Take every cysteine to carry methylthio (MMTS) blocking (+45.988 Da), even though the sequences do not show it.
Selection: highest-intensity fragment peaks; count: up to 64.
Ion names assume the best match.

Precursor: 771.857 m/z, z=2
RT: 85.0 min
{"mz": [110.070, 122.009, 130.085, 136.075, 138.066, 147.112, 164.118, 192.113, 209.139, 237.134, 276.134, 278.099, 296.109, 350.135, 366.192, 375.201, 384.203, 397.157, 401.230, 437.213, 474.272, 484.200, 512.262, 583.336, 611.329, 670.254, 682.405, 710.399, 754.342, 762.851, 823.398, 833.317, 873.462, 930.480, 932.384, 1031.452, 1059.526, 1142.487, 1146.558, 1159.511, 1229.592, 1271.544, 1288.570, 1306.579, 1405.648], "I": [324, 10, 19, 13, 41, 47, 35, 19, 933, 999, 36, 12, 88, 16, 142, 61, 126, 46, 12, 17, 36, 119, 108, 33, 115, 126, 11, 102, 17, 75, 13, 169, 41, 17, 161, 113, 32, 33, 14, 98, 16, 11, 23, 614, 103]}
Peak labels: 110.07 = H immonium, 130.09 = y1-NH3, 136.08 = Y immonium, 147.11 = y1, 209.14 = a2, 237.13 = b2, 276.13 = internal FQ, 278.10 = y2-H2O, 296.11 = y2, 350.14 = internal YGE, 366.19 = b3-H2O, 375.20 = internal VFQ, 384.20 = b3, 397.16 = y3, 474.27 = internal VFQV, 512.26 = b4, 583.34 = a5, 611.33 = b5, 670.25 = y6, 682.41 = a6, 710.40 = b6, 762.85 = precursor-H2O²⁺, 833.32 = y7, 873.46 = b7, 930.48 = b8, 932.38 = y8, 1031.45 = y9, 1059.53 = b9, 1142.49 = y10-NH3, 1146.56 = b10, 1159.51 = y10, 1229.59 = b11-H2O, 1288.57 = y11-H2O, 1306.58 = y11, 1405.65 = y12
Proposed peptides: {"HVFQVVYGESTCK": "99%"}
Mods: only the fixed ones
Calculated mass: 1541.7007 Da
Explained intensity: 94%
From protein: Cysteine protease inhibitor (CPI, L0HAX6)
Position in protein: 77-89
Organism: Heligmosomoides polygyrus
Precursor neutral mass: 1541.699 Da

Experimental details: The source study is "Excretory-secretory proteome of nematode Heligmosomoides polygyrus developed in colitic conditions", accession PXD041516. Material from Heligmosomoides polygyrus bakeri was analysed. Recorded for this sample: material: excretory-secretory products; time: L4 stage (6 days post infection). Proteolytic enzyme: trypsin. Mass spectrometer: LTQ Orbitrap Elite.